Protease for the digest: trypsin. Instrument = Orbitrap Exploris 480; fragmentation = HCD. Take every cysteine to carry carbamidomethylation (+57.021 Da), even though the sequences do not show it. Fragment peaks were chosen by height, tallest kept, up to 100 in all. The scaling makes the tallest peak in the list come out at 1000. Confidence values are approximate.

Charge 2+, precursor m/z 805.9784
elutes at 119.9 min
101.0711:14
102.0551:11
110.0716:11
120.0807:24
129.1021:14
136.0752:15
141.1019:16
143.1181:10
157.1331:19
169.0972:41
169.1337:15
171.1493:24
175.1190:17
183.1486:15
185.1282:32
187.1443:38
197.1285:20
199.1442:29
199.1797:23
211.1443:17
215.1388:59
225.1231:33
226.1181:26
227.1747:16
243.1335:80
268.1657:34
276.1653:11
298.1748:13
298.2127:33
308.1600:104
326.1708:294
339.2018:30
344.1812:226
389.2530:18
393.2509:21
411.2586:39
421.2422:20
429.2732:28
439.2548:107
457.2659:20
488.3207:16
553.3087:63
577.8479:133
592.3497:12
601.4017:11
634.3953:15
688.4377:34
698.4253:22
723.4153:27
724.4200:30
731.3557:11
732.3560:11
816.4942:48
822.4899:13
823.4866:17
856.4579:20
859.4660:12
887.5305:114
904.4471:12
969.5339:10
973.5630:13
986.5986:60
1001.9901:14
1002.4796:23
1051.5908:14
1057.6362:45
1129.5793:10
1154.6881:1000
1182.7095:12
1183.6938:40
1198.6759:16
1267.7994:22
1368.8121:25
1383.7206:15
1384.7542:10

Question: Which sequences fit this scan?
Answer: ELTIPAVAQSLVLTR
Reliability: very high, 99%
Runners-up: none

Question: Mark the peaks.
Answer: immonium Q at 101.0711, a1 at 102.0551, internal PA-CO at 141.1019, internal PA at 169.0972, y1 at 175.1190, internal IP-CO at 183.1486, internal IP at 211.1443, a2 at 215.1388, b2-H2O at 225.1231, b2 at 243.1335, internal PAV at 268.1657, y2 at 276.1653, b3-H2O at 326.1708, internal PAVA at 339.2018, b3 at 344.1812, y3 at 389.2530, a4 at 429.2732, b4-H2O at 439.2548, b4 at 457.2659, y4 at 488.3207, y11++ at 577.8479, y5 at 601.4017, y12++ at 634.3953, y6 at 688.4377, b7 at 724.4200, y7 at 816.4942, y8 at 887.5305, y9 at 986.5986, y10 at 1057.6362, y11 at 1154.6881, y13 at 1368.8121

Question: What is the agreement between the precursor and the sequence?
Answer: Compared with the calculated m/z (805.9774), the error amounts to +1.2 ppm.

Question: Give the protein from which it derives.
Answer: Precorrin-4 c(11)-methyltransferase (cobM, Q1M5B0, Rhizobium johnstonii), residues 123 to 137; it is shared, with other genes numbering 7.